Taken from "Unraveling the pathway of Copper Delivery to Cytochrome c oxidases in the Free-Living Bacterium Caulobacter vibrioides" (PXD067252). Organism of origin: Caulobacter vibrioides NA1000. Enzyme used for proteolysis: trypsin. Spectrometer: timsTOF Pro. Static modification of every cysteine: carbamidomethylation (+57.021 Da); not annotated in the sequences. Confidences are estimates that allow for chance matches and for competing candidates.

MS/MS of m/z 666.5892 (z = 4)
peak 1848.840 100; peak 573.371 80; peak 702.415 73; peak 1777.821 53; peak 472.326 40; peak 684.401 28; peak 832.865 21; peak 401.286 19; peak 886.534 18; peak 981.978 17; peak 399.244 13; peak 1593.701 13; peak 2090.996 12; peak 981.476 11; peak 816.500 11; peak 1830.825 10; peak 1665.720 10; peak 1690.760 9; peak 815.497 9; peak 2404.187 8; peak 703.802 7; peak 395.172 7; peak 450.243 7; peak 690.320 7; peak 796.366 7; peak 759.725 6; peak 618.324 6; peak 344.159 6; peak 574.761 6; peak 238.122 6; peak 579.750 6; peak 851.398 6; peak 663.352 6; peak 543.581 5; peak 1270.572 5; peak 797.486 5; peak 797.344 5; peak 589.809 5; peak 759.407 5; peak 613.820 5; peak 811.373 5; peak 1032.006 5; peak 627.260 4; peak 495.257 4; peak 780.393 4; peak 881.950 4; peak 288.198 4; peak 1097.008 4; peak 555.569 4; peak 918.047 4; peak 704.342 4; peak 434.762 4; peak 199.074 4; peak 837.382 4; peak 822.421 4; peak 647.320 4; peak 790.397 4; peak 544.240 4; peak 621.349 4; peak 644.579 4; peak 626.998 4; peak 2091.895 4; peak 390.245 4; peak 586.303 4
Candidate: ASTESSNHSQQIHADALALETAILR
Certainty: highly likely, 90%
Formula: C111H183N35O41 | Calculated monoisotopic mass: 2662.3311 Da | Precursor error: -1.3 ppm | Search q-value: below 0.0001 | Source protein: Methyl-accepting chemotaxis protein (CCNA_03247, A0A0H3CEE6) | Position in protein: 43-67 | Protein's organism: Caulobacter vibrioides | Observed mass: 2662.328 Da | Residues whose order the peaks leave open: A1-T3, E4-I12, H13-D15, L24-R25
Fragment assignments: 288.198 is y2, 401.286 is y3, 472.326 is y4, 573.371 is y5, 702.415 is y6, 815.497 is y7, 886.534 is y8, 2404.187 is y22, 1270.572 is b12, 1593.701 is b15, 797.344 is b15^2+, 832.865 is b16^2+, 555.569 is b16^3+, 1777.821 is b17, 1848.840 is b18, 981.476 is b19^2+, 2090.996 is b20, 684.401 is y6-H2O, 797.486 is y7-H2O, 399.244 is y7-H2O^2+, 434.762 is y8-H2O^2+, 1830.825 is b18-H2O, 450.243 is int(QIHA), 981.978 is b19^2+ iso1